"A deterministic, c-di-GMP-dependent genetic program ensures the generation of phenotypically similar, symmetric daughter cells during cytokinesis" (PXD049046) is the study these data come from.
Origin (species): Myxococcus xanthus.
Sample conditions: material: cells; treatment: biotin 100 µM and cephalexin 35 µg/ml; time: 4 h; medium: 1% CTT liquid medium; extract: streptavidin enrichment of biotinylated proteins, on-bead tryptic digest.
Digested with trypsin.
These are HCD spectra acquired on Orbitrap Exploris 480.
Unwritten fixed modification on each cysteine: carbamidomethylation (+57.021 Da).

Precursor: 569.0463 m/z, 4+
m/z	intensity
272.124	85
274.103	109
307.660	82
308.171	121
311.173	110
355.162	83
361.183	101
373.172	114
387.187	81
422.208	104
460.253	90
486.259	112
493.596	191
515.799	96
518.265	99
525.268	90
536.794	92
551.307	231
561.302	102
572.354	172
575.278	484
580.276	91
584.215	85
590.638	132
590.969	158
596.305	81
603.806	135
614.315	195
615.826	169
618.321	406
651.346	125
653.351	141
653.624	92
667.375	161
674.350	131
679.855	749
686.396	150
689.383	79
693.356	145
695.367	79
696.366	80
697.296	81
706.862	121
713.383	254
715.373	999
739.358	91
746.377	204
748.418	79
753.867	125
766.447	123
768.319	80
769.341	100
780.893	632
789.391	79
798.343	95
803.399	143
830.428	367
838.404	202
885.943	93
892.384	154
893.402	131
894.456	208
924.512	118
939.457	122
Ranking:
* VGDTIQVMAGAEASEKNPATKR | high
Modified residues: none
Chemical formula: C94H161N29O34S
Mass error: +3.5 ppm
Explained intensity: 49%
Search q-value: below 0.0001
Source protein: Large ribosomal subunit protein uL24 (rplX, Q1D764)
Position in protein: 6-27
Peak labels: y5+ 572.354, y6+ 686.396, y10++ 551.307, y11++ 615.826, y12++ 651.346, y13++ 679.855, y14++ 715.373, y15++ 780.893, y16++ 830.428, y17++ 894.456, b3+ 272.124, b4+ 373.172, b5+ 486.259, b6+ 614.315, b7+ 713.383, y14-NH3++ 706.862, y17-NH3++ 885.943, b4-H2O+ 355.162, b6-H2O+ 596.305, b7-H2O+ 695.367, int. GDT 274.103, int. GDTI 387.187
Likely co-fragmented peptide: KIPGDGVVTGYGTVEGR, charge 3, m/z 568.97; its peaks: y3+ 361.183, y4+ 460.253, y5+ 561.302, y6+ 618.321, b7+ 667.375, b8+ 766.447, y8+ 838.404, b10+ 924.512, y9+ 939.457